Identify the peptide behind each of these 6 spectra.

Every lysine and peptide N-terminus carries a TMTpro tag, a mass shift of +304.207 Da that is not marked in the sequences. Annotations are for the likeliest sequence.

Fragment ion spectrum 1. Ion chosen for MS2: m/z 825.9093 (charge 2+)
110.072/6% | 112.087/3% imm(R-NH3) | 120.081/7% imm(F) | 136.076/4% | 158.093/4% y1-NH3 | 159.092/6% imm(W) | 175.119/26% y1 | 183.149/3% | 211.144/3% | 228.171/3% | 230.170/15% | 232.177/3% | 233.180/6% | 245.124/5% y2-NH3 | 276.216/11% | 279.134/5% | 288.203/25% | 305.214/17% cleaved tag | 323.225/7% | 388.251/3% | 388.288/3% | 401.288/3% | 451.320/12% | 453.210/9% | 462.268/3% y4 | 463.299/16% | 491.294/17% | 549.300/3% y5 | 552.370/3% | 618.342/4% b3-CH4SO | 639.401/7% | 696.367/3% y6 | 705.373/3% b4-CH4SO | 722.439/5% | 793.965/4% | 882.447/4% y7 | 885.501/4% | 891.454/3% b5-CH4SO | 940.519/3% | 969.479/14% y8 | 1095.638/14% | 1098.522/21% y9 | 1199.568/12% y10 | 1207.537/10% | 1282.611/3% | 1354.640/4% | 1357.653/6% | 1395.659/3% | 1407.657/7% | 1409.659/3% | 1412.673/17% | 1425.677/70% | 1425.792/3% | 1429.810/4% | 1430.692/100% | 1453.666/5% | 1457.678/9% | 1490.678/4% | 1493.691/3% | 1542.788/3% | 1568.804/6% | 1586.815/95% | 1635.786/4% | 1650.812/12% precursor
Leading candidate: M[Oxidation]TESWFSSLSR [firm, 99%]
Chemical formula: C66[13C]7H112N16[15N]2O23S
Order taken from the database: S8-S10

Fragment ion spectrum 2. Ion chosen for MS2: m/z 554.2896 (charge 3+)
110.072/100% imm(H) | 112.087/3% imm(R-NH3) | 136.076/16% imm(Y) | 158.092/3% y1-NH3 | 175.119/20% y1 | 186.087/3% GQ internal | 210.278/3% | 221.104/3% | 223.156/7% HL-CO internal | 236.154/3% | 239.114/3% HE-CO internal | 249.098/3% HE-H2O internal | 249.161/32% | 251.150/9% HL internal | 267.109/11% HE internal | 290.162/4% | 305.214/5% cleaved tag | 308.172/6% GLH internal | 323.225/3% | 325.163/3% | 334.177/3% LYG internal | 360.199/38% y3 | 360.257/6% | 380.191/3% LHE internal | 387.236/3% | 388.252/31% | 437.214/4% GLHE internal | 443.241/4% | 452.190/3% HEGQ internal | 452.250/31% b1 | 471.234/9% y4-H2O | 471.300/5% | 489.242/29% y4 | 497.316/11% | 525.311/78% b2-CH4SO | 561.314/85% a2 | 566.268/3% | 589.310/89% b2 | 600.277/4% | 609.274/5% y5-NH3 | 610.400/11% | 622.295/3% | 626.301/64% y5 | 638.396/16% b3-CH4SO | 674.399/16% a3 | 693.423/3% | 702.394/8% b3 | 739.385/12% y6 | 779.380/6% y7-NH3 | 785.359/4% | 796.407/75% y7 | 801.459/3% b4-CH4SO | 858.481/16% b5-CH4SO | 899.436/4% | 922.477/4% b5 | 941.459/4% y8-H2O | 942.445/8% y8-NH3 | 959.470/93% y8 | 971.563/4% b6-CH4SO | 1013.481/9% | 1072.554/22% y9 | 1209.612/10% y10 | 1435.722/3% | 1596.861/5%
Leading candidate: M[Oxidation]HLYGLHEGQR [firm, 99%]
Chemical formula: C66[13C]7H114N20[15N]2O20S
Order taken from the database: G9-Q10

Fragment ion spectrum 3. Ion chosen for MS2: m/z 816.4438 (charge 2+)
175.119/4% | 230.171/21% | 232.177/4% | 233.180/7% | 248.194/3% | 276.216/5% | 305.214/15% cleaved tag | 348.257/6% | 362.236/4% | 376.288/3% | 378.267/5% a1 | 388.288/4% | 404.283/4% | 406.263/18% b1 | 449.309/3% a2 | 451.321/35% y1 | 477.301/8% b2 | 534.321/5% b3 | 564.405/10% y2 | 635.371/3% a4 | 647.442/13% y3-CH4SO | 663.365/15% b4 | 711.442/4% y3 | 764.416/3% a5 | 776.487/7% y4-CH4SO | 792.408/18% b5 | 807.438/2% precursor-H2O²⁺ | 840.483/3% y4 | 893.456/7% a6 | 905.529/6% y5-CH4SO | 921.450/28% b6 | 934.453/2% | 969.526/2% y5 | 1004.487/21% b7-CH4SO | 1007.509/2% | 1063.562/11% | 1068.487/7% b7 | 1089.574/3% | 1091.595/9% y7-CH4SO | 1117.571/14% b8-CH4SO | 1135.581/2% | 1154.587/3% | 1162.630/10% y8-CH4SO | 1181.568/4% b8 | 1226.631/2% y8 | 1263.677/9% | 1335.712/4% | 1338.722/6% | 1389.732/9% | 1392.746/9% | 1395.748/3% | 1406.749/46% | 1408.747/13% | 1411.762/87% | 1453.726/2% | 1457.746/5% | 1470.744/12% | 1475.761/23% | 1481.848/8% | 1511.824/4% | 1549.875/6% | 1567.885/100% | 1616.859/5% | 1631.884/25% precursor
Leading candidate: TAGEEEM[Oxidation]IK [firm, 99%]
Chemical formula: C57[13C]14H120N12[15N]4O24S
Order taken from the database: none

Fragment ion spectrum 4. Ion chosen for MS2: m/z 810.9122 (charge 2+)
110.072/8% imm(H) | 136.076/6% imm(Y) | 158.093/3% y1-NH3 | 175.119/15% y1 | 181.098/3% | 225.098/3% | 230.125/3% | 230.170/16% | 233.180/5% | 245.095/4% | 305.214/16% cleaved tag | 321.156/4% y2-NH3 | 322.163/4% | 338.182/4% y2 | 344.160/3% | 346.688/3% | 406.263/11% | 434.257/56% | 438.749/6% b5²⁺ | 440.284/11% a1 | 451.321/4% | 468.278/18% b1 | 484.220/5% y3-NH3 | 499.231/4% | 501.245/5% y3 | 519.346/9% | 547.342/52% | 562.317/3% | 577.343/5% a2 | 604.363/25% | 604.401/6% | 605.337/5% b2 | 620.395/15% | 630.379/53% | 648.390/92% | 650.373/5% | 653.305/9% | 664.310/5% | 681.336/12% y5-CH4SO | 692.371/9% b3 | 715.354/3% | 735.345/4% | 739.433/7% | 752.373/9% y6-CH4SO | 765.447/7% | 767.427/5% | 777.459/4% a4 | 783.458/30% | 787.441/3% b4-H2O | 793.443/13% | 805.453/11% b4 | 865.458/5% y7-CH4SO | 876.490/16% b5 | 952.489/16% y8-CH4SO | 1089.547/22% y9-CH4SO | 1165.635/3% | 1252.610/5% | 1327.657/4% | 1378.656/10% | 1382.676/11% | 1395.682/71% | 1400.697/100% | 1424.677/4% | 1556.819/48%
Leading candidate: YHSLAPM[Oxidation]YYR [good, 90%]
Chemical formula: C69[13C]7H110N16[15N]2O19S
Order taken from the database: P6-M7

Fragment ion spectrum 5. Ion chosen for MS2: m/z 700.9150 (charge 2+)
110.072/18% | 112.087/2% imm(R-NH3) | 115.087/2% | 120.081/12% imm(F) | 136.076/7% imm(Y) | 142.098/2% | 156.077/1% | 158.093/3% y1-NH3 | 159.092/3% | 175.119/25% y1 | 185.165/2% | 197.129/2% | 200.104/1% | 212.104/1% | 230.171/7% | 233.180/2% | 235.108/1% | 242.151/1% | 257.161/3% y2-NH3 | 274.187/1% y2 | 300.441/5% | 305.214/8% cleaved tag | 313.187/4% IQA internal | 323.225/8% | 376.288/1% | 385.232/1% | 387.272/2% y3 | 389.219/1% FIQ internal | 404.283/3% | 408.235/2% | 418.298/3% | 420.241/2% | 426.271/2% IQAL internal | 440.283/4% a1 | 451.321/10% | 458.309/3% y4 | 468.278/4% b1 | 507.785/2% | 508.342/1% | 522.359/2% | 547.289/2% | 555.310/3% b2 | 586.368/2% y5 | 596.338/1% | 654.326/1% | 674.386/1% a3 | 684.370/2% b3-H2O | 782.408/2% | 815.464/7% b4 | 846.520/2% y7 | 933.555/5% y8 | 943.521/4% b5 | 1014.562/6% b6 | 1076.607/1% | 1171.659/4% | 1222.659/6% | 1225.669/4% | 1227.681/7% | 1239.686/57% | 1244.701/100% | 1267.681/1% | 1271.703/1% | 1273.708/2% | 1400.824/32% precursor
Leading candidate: YSFIQALVR [firm, 99%]
Chemical formula: C60[13C]7H106N14[15N]2O16
Order taken from the database: F3-I4

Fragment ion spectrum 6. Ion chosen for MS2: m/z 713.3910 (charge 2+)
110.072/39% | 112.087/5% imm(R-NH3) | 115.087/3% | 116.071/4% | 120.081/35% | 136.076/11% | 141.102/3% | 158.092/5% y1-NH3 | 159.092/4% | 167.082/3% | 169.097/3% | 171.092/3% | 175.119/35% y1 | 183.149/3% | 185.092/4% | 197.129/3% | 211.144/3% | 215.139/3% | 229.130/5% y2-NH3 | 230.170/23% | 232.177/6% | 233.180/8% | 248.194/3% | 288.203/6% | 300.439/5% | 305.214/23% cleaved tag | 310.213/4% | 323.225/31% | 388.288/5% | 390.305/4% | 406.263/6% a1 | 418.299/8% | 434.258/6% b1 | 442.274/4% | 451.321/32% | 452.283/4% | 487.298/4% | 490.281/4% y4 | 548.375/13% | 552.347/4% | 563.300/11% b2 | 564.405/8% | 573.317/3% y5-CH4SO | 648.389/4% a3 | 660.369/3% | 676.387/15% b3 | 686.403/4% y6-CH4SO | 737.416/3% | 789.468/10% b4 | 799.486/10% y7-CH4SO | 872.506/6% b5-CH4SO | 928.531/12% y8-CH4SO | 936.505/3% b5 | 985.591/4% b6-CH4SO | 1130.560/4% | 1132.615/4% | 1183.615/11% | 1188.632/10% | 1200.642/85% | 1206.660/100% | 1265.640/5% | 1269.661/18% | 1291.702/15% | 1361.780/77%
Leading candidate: EEILM[Oxidation]LMAR [good, 90%]
Chemical formula: C55[13C]7H109N13[15N]2O18S2
Order taken from the database: L6-A8

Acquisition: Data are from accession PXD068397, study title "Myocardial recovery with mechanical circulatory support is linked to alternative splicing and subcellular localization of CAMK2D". The sample under study is from Homo sapiens. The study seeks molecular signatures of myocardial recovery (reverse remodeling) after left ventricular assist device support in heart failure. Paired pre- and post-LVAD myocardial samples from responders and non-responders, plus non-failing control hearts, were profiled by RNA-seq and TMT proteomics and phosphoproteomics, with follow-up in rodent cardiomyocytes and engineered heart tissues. Protease used: trypsin. Acquisition instrument: Q Exactive HF-X. Peaks come from MaxQuant's processed lists, in which most multiply charged fragments are given as 1+.